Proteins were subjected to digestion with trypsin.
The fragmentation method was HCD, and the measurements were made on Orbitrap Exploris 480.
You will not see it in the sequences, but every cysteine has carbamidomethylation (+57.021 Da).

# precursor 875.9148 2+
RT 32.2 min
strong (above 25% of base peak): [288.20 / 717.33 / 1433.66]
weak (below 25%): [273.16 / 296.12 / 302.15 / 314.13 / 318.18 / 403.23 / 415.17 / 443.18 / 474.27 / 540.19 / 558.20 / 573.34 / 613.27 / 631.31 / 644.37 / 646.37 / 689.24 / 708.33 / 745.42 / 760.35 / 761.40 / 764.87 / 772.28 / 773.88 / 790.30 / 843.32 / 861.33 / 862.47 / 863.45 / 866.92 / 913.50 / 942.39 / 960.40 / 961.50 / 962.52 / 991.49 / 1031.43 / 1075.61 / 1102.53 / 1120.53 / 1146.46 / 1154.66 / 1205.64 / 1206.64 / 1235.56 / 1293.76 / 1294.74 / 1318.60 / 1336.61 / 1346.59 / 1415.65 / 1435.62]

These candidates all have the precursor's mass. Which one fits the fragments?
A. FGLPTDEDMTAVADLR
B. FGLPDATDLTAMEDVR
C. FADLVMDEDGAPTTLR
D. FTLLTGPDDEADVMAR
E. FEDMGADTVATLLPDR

Answer: A
Matches among the b and y ions: 16 for A, 6 for B, 1 for C, 0 for D and 0 for E.

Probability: 0.90
Peak labels: y2 at 288.20; int(PTD-18) at 296.12; int(PTD) at 314.13; b3 at 318.18; y3 at 403.23; int(PTDE) at 443.18; y4 at 474.27; int(PTDED) at 558.20; y5 at 573.34; b6 at 631.31; y6 at 644.37; int(PTDEDM) at 689.24; y13-18^2+ at 708.33; y13^2+ at 717.33; y7 at 745.42; b7 at 760.35; y14-18^2+ at 764.87; y14^2+ at 773.88; y9 at 991.49; y10-18 at 1102.53; y10 at 1120.53; y11 at 1235.56; y12-18 at 1318.60; y12 at 1336.61; y13-18 at 1415.65; y13 at 1433.66